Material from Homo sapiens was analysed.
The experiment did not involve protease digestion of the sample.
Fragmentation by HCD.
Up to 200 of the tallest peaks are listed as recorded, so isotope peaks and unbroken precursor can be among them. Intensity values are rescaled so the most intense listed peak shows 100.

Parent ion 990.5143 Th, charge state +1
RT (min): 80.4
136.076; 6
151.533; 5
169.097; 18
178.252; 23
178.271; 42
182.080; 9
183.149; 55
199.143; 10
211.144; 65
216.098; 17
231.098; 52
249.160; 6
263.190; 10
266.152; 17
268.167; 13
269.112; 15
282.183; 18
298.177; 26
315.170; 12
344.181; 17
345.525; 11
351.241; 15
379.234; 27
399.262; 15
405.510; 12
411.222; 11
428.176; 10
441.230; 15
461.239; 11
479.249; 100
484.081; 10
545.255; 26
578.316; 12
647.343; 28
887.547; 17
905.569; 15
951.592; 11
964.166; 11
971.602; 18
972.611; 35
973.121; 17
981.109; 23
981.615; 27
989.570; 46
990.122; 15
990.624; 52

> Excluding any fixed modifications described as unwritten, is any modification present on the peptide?
No reportable modification.

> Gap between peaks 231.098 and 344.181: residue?
Taking the difference yields 113.083, in agreement with leucine or isoleucine (L/I), residue mass 113.084.

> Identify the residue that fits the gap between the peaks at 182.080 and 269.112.
Difference 87.032, in line with serine (S) (residue mass 87.032).

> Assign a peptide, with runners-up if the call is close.
  TELPAPLSY: 99%

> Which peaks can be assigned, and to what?
| m/z | ion |
|---|---|
| 136.076 | imm(Y) |
| 182.080 | y1 |
| 231.098 | b2 |
| 266.152 | internal-PAP |
| 269.112 | y2 |
| 282.183 | internal-LPA |
| 298.177 | internal-PLS |
| 344.181 | b3 |
| 379.234 | internal-LPAP |
| 411.222 | internal-ELPA |
| 441.230 | b4 |
| 461.239 | y4-H2O |
| 479.249 | y4 |
| 647.343 | y6 |

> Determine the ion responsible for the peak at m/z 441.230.
The peak at m/z 441.230 is assigned to b4, which represents the first 4 residues (TELP), charge 1+.

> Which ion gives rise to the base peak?
m/z 479.249: y4, the last 4 residues (PLSY), charge 1+.

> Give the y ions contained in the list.
y1, y2, y4 and y6.